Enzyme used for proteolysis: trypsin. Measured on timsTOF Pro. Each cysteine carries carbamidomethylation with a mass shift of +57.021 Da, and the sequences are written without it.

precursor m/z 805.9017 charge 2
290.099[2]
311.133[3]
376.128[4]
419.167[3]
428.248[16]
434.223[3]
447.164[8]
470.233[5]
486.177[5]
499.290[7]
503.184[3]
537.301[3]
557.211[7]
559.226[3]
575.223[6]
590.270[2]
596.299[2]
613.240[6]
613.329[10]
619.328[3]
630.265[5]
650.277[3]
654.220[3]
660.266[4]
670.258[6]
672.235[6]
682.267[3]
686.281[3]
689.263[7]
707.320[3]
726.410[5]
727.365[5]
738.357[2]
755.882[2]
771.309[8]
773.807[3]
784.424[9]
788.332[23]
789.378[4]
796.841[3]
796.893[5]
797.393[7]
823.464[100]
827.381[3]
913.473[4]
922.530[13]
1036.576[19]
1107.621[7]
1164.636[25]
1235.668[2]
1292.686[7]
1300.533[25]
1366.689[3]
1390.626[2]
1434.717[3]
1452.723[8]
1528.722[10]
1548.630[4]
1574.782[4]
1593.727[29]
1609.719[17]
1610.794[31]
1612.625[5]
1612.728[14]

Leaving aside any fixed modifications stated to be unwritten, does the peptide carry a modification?
No.

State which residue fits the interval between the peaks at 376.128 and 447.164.
gap=71.036; residue=alanine (A); residue mass=71.037

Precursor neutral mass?
The expression (m/z − 1.00728) × 2 evaluates to 1609.789 Da.

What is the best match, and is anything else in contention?
TGCGAGANVPINAPSPK [very high, 99%]

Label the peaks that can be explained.
376.128 b4; 419.167 a5; 428.248 y4; 447.164 b5; 486.177 b6-H2O; 499.290 y5; 557.211 b7-H2O; 575.223 b7; 596.299 y6-NH3; 613.329 y6; 672.235 b8-NH3; 689.263 b8; 726.410 y7; 771.309 b9-NH3; 788.332 b9; 796.893 prec-H2O^2; 797.393 prec-NH3^2; 823.464 y8; 922.530 y9; 1036.576 y10; 1107.621 y11; 1164.636 y12; 1235.668 y13; 1292.686 y14; 1434.717 y15-H2O; 1452.723 y15; 1610.794 prec

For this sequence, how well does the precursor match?
Since the calculated m/z is 805.9014, the error works out to +0.4 ppm.

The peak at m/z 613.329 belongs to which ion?
m/z 613.329 is identified as y6, representing the last 6 residues (NAPSPK), charge 1+.

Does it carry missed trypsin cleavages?
No.